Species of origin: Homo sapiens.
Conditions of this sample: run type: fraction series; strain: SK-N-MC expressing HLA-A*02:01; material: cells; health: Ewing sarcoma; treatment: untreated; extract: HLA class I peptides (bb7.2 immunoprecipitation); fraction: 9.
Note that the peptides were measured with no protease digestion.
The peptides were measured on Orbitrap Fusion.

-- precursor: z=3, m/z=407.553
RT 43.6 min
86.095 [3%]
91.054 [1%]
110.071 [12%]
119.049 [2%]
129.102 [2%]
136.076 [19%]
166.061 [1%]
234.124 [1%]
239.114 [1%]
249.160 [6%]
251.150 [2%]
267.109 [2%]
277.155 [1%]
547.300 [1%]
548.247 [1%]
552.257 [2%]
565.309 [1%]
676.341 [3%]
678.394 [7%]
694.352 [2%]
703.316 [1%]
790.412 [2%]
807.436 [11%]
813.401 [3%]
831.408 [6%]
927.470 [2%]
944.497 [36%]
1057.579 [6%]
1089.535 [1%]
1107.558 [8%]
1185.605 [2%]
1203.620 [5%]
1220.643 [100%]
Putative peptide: YLHEFRDKL
Confidence in the match: 0.99
Alternatives: none found
Elemental formula: C57H85N15O15 | Cleavages seen: 4 of 8 | Protein's organism: Homo sapiens | Observed mass: 1219.637 Da
Fragment annotation: 86.095 = immonium L/I; 110.071 = immonium H; 136.076 = immonium Y; 239.114 = internal HE-CO; 249.160 = a2; 251.150 = internal LH; 267.109 = internal HE; 277.155 = b2; 547.300 = internal FRDK; 548.247 = internal EFRD; 678.394 = y5; 790.412 = y6-NH3; 807.436 = y6; 927.470 = y7-NH3; 944.497 = y7; 1057.579 = y8; 1220.643 = precursor